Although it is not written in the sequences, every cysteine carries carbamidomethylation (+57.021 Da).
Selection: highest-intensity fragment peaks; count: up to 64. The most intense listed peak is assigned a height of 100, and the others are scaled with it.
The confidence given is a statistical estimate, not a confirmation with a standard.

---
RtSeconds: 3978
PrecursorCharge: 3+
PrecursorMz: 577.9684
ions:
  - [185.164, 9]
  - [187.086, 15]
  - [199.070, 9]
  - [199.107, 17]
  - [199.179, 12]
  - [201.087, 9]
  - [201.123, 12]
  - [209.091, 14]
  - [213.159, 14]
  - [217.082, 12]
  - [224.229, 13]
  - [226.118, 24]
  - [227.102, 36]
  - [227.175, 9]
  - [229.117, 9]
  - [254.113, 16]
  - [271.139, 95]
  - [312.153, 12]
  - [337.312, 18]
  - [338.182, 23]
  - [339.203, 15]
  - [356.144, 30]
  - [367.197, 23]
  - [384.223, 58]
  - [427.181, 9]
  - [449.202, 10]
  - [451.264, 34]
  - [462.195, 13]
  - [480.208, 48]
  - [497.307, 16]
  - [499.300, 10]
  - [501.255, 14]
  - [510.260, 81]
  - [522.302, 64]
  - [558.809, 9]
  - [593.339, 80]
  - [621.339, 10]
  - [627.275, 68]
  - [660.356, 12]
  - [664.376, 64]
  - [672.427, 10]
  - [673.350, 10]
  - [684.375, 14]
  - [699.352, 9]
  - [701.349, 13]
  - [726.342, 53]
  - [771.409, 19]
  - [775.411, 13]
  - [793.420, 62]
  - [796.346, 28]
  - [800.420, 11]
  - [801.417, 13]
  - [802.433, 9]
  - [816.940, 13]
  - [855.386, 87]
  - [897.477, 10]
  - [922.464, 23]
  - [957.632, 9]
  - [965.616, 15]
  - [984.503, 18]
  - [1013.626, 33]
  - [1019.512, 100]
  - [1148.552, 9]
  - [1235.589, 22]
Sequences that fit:
1. [+43.0058]-QVLLSEPEEAAALYR | 99%
Modifications: carbamylation on the N-terminus
Elemental formula: C76H122N20O26
Error: -0.3 ppm
Intensity explained: 60%
Species: Homo sapiens
Fragment ions: 185.164 = internal VL-CO, 199.070 = internal SE-H2O, 199.107 = internal EP-CO, 199.179 = internal LL-CO, 201.087 = internal EA, 201.123 = internal LS, 209.091 = internal EP-H2O, 213.159 = internal VL, 217.082 = internal SE, 227.102 = internal EP, 227.175 = internal LL, 254.113 = b(2)-NH3, 271.139 = b(2), 338.182 = y(2), 356.144 = internal EPE, 367.197 = b(3)-NH3, 384.223 = b(3), 427.181 = internal PEEA, 451.264 = y(3), 497.307 = b(4), 501.255 = y(9)-H2O++, 510.260 = y(9)++, 522.302 = y(4), 593.339 = y(5), 664.376 = y(6), 775.411 = y(7)-H2O, 793.420 = y(7), 922.464 = y(8), 1019.512 = y(9), 1148.552 = y(10), 1235.589 = y(11)

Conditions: Organism: Homo sapiens. Sample details: strain: BT-474; material: cultured breast cancer cells; extract: full proteome, hydrophilic strong anion exchange fractionation; fraction: 16. Digest: trypsin. Peptide fragmentation: HCD.